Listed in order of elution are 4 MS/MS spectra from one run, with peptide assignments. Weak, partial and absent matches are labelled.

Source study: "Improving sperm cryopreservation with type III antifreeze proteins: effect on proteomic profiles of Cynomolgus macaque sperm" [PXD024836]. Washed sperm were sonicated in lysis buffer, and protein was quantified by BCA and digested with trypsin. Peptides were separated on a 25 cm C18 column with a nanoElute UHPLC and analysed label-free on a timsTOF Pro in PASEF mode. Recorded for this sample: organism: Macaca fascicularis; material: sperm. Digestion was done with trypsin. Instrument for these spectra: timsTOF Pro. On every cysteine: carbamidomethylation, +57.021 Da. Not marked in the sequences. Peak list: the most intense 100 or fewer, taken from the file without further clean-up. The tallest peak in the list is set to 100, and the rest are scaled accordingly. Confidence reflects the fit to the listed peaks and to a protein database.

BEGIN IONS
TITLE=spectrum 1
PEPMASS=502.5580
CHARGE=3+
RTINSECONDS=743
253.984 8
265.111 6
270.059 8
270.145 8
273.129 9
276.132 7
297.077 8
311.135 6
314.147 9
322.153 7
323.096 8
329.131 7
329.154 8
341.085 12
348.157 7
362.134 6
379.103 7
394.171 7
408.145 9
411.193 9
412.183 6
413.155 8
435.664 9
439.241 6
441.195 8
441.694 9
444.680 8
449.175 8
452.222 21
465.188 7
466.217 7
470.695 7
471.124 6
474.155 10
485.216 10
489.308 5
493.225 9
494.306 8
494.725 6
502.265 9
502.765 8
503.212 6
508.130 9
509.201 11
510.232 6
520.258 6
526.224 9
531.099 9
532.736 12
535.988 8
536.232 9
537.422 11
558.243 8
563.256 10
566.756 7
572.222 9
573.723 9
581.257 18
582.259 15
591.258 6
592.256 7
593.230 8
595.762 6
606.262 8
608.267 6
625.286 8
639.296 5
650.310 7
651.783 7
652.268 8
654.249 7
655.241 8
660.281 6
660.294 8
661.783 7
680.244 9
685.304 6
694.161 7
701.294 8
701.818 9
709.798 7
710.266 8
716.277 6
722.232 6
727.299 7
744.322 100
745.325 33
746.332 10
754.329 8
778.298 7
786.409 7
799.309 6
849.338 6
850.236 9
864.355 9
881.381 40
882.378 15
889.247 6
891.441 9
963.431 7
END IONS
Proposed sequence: DVT[Dehydrated]NNVHYENYR (confidence 55%) / D[Dehydrated]VTNNVHYENYR (confidence 35%)
The site of the modification is ambiguous.
Fragment assignments (first sequence): {"744.322": "y5", "881.381": "y6", "745.325": "y5 isotope", "452.222": "y3", "581.257": "y4", "882.378": "y6 isotope", "509.201": "b5-NH3", "563.256": "y4-H2O", "746.332": "y5 2nd isotope", "864.355": "y6-NH3", "411.193": "int. VT[Dehydrated]NN", "526.224": "b5", "270.145": "a3", "625.286": "b6", "441.195": "y6^2", "963.431": "y7-NH3", "394.171": "b4-H2O", "727.299": "y5-NH3", "412.183": "b4", "608.267": "b6-NH3", "595.762": "y9-H2O^2"}

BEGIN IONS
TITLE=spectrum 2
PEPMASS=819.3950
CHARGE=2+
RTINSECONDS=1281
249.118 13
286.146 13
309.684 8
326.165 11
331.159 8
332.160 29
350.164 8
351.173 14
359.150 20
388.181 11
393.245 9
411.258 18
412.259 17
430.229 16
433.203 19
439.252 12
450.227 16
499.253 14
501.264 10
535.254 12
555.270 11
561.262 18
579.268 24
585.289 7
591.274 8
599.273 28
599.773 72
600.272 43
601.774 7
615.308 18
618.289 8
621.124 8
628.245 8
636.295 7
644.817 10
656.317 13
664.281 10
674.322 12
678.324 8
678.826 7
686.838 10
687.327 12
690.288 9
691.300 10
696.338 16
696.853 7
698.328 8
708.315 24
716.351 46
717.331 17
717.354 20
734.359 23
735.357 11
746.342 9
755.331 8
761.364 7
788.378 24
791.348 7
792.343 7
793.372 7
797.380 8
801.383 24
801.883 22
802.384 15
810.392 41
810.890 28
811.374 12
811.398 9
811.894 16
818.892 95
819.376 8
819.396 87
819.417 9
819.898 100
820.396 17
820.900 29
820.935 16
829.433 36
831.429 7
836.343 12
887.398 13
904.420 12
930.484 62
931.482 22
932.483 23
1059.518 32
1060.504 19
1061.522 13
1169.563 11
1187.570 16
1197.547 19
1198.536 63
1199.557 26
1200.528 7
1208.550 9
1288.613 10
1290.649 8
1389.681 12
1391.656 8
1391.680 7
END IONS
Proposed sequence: TFTTQETITNAET[Dehydrated]AK (confidence 60%) / TFTTQETITNAE[Dehydrated]TAK (confidence 30%)
The site of the modification is ambiguous.
Fragment assignments (first sequence): {"819.898": "precursor^2 isotope", "819.396": "precursor^2", "930.484": "y9", "716.351": "y7", "810.392": "precursor-H2O^2", "829.433": "y8", "1059.518": "y10", "332.160": "b3-H2O", "820.900": "precursor^2 3rd isotope", "810.890": "precursor-H2O^2 isotope", "579.268": "b5", "708.315": "b6", "932.483": "y9 2nd isotope", "931.482": "y9 isotope", "717.354": "y7 isotope", "359.150": "int. TQE", "433.203": "b4-H2O", "615.308": "y6", "561.262": "b5-H2O", "820.396": "precursor^2 2nd isotope", "1187.570": "y11", "430.229": "y4", "811.894": "precursor-H2O^2 3rd isotope", "249.118": "b2", "904.420": "b8-H2O", "1389.681": "y13", "1169.563": "y11-H2O", "686.838": "y13-NH3^2", "644.817": "y12^2", "691.300": "b6-NH3", "501.264": "y5", "1288.613": "y12", "811.398": "precursor-H2O^2 2nd isotope", "1208.550": "b11", "698.328": "y7-H2O", "350.164": "y7-NH3^2", "331.159": "int. TTQ", "792.343": "b7-NH3", "585.289": "y11-H2O^2", "636.295": "y12-NH3^2", "791.348": "b7-H2O"}

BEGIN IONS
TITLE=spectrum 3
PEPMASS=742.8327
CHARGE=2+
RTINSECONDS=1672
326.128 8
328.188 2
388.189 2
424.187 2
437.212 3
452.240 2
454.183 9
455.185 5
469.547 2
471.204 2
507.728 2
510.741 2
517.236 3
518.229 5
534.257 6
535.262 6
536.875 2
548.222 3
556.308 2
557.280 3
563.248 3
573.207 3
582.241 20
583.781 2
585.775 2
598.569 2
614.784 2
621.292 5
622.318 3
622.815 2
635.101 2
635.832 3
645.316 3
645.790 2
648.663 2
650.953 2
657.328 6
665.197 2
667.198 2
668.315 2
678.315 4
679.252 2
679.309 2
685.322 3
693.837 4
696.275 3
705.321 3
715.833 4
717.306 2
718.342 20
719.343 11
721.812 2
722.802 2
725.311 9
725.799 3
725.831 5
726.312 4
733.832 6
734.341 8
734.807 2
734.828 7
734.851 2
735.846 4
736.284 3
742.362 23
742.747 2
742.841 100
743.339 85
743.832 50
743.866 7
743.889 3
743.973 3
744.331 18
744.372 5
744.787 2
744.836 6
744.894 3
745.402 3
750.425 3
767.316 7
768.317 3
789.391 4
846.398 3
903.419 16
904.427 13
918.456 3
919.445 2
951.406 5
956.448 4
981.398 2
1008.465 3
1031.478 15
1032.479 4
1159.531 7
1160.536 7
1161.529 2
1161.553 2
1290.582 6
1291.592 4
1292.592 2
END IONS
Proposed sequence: GHMQQGGAPSPFDR (confidence 99%)
Share of listed intensity explained: 30%
Order not fixed by the main ion series: G1-H2, F12-R14
Fragment assignments: {"582.241": "b5", "718.342": "y6", "903.419": "y9", "1031.478": "y10", "904.427": "y9 isotope", "719.343": "y6 isotope", "454.183": "b4", "326.128": "b3", "1159.531": "y11", "767.316": "b8", "1160.536": "y11 isotope", "733.832": "precursor-H2O^2", "534.257": "y4", "1290.582": "y12", "951.406": "b10", "455.185": "b4 isotope", "621.292": "y5", "789.391": "y7", "1032.479": "y10 isotope", "1291.592": "y12 isotope", "768.317": "b8 isotope", "437.212": "y3", "696.275": "b7", "705.321": "y13-H2O^2", "846.398": "y8", "517.236": "y4-NH3", "645.790": "y12^2", "1292.592": "y12 2nd isotope", "679.252": "b7-NH3", "507.728": "y10-NH3^2"}

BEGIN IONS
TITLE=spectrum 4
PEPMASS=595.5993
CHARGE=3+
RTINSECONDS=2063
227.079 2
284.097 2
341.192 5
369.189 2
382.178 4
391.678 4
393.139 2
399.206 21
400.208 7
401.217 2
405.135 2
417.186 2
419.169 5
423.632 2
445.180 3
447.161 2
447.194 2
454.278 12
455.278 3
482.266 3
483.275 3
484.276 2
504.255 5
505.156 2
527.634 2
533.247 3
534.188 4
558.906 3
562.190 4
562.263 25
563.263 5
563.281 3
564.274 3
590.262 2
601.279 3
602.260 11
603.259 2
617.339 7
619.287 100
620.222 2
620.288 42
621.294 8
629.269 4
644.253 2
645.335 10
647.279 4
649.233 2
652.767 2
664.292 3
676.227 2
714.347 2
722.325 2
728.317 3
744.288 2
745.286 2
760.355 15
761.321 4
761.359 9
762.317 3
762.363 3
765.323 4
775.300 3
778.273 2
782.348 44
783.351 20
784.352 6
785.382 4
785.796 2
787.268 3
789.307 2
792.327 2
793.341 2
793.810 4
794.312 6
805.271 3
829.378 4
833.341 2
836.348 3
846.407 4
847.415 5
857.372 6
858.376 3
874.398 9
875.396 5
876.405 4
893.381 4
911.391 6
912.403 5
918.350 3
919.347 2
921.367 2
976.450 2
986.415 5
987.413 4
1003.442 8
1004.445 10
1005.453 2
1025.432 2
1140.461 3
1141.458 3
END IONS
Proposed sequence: LIS[Dehydrated]WYDNEYGYSHR (confidence 85%)
Share of listed intensity explained: 75%
Order not fixed by the main ion series: I2-W4, S12-R14
Fragment assignments: {"619.287": "y5", "782.348": "y6", "620.288": "y5 isotope", "562.263": "y4", "399.206": "y3", "783.351": "y6 isotope", "760.355": "b6", "454.278": "a4", "602.260": "y5-NH3", "645.335": "b5", "874.398": "b7", "761.359": "b6 isotope", "621.294": "y5 2nd isotope", "1003.442": "b8", "400.208": "y3 isotope", "617.339": "a5", "784.352": "y6 2nd isotope", "911.391": "y7", "857.372": "b7-NH3", "986.415": "b8-NH3", "875.396": "b7 isotope", "419.169": "int. S[Dehydrated]WY", "563.263": "y4 isotope", "847.415": "a7 isotope", "893.381": "y7-H2O", "846.407": "a7", "391.678": "y6^2", "765.323": "y6-NH3", "534.188": "int. S[Dehydrated]WYD", "876.405": "b7 2nd isotope", "382.178": "y3-NH3", "987.413": "b8-NH3 isotope", "601.279": "y5-H2O", "858.376": "b7-NH3 isotope", "1140.461": "y9", "445.180": "int. GYSH", "455.278": "a4 isotope", "836.348": "y13^2", "482.266": "b4", "762.363": "b6 2nd isotope", "1141.458": "y9 isotope", "369.189": "int. IS[Dehydrated]W", "603.259": "y5-NH3 isotope", "447.194": "y7-H2O^2", "393.139": "int. YDN", "1025.432": "y8"}